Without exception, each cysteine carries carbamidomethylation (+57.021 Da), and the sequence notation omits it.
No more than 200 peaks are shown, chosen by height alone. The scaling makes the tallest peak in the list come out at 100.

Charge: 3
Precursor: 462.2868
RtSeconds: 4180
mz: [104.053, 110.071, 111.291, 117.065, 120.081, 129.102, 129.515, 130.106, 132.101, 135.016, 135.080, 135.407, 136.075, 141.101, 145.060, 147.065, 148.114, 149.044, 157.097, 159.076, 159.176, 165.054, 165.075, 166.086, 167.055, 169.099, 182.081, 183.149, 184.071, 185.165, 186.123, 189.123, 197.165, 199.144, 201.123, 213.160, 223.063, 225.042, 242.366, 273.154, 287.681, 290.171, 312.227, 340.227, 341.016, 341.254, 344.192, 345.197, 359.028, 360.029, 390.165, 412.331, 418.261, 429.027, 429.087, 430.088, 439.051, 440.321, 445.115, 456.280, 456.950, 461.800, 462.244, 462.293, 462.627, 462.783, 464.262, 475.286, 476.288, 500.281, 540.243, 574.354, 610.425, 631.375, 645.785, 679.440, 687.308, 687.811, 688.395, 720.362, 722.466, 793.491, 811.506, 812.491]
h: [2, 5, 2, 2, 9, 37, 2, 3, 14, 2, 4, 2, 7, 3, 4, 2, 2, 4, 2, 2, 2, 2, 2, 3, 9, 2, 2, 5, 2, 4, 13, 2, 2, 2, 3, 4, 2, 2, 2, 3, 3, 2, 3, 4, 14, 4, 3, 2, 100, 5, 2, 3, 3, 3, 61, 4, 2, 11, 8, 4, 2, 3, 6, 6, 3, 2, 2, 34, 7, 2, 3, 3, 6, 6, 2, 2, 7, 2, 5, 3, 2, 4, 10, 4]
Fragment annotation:
132.101	y_1
290.171	y_3
418.261	y_4
475.286	y_5
574.354	y_6
287.681	y_6²⁺
631.375	y_7
688.395	y_8
341.254	b_3
440.321	b_4
610.425	b_6
811.506	b_9
201.123	y_4-NH3²⁺
464.262	y_11-H2O²⁺
679.440	b_7-H2O
340.227	b_7-H2O²⁺
793.491	b_9-H2O
456.280	precursor-H2O³⁺
273.154	int GKS
312.227	int LVV
344.192	int GKSA
476.288	y_5+i
Candidates, best first: {"KLVVLGSGGVGKSAL": "very high, 99%"}
PTMs: none
Calculated mass: 1383.8449 Da
Neutral mass: 1383.839 Da
Order taken from the database: K1-V3, L5-G6, S13-A14

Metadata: Origin (species): Homo sapiens. The sample: material: prefrontal cortex, sarkosyl-insoluble filament extract; clinical group: FTLD-TDP type C; extract: sarkosyl-insoluble, chymotrypsin digest; fraction: 5. The proteins were cleaved with chymotrypsin. The spectra come from Q Exactive Plus, and fragmentation was by HCD.